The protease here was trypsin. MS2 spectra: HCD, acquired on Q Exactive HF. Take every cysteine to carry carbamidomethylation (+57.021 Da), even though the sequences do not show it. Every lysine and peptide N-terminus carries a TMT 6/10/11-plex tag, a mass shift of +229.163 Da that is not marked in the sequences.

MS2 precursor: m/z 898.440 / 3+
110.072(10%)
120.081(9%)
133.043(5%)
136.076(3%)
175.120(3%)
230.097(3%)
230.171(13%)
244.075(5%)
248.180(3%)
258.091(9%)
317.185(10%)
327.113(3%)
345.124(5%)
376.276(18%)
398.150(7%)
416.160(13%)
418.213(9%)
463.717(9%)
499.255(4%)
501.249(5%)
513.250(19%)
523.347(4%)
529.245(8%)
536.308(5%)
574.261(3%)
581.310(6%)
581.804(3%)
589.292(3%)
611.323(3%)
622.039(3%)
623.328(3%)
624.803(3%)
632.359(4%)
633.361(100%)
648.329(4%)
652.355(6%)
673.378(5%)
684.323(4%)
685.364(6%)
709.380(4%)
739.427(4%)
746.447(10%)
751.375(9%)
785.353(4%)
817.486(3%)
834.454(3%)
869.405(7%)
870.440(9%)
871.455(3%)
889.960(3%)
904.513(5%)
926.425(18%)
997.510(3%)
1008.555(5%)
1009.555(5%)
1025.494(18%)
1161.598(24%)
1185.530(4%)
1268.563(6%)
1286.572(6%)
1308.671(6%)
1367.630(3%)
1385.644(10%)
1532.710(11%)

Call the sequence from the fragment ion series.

The precursor has m/z 898.440 and charge 3+, which gives a neutral mass of 2692.298 Da.

y series, reading in from the C-terminus, initial value water plus a proton (19.018):
y1 376.276: +357.258 = K(+229.16)
y2 536.308: +160.032 = C(+57.02)
y3 633.361: +97.053 = P
y4 746.447: +113.086 = L/I
y5 817.486: +71.039 = A
y6 904.513: +87.027 = S
y8 1161.598: +257.085 = a mass that would fit C(+57.02) + P, or E + Q
y9 1308.671: +147.073 = F
Subtracting the last y ion from MH+: 1384.63 = a gap, left open

b series, read from the N-terminus, starting from a proton (1.007):
b? 581.310: +580.303 = a gap, left open
b? 652.355: +71.045 = A
b? 709.380: +57.025 = G
b? 869.405: +160.025 = C(+57.02)
b? 926.425: +57.020 = G
b? 1025.494: +99.069 = V
b? 1185.530: +160.036 = C(+57.02)
b? 1286.572: +101.042 = T
b? 1385.644: +99.072 = V
b? 1532.710: +147.066 = F

Putting the steps together: [580.303]AGCGVCTVF[257.085]SALPCK. This is not a full sequence. Mass does not tell L from I, so L stands for either.

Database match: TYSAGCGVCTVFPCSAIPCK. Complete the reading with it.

580.303 Da is [TMT6plex]-TYS, whose residues add up to 580.306.
257.085 Da is PC[Carbamidomethyl], whose residues add up to 257.083.
Total: 2692.289 Da calculated, 2692.298 Da from the precursor.

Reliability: near certain, 99%
Fragment ions: y1+ 376.276, y2+ 536.308, y3+ 633.361, y3++ 317.185, y4+ 746.447, y5+ 817.486, y6+ 904.513, y8+ 1161.598, y9+ 1308.671, b3+ 581.310, b4+ 652.355, b5+ 709.380, b6+ 869.405, b7+ 926.425, b8+ 1025.494, b9+ 1185.530, b10+ 1286.572, b11+ 1385.644, b12+ 1532.710, b10-H2O+ 1268.563, b11-H2O+ 1367.630, PC-CO internal 230.097, PC internal 258.091, PCS-H2O internal 327.113, PCS internal 345.124, PCSA internal 416.160, PCSAI internal 529.245, immonium F 120.081, immonium C(cam) 133.043, immonium Y 136.076, intact tag 230.171